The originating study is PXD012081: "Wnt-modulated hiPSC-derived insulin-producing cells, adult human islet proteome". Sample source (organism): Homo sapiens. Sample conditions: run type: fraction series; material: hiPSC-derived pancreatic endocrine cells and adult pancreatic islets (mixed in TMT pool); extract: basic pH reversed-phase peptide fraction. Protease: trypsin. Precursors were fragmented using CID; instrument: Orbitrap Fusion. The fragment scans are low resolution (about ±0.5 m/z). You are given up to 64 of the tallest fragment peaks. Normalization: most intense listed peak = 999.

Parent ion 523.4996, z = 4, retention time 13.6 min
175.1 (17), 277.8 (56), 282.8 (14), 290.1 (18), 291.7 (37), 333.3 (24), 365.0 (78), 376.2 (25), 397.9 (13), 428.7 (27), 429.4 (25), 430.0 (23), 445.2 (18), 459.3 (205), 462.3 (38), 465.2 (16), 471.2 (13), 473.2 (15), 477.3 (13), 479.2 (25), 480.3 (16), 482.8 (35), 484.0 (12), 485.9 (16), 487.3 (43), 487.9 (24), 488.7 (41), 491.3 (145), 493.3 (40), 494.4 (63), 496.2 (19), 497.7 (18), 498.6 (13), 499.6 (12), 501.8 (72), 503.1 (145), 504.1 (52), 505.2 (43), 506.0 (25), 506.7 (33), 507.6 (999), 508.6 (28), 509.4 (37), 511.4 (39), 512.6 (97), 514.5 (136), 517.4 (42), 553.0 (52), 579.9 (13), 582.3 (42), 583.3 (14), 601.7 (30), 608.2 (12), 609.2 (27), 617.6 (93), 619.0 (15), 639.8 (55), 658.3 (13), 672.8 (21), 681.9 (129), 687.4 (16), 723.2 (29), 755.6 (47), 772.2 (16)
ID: [TMT6plex]-QSHM[Oxidation]EEFTPPSREDR
Confidence: almost certain
Formula: C84[13C]4H136N25[15N]O31S
Precursor mass error: +0.1 ppm
Cleavages seen: 5 of 14
Protein match: Pre-mRNA cleavage complex 2 protein Pcf11 (PCF11, O94913)
Taxon: Homo sapiens
Measured neutral mass: 2089.969 Da
Order not fixed by the main ion series: Q1-H3, T8-R15
Peak assignments: 479.2: y8^2, 553.0: y9^2, 582.3: b3, 583.3: b3 13C, 617.6: y10^2, 681.9: y11^2, 755.6: y12^2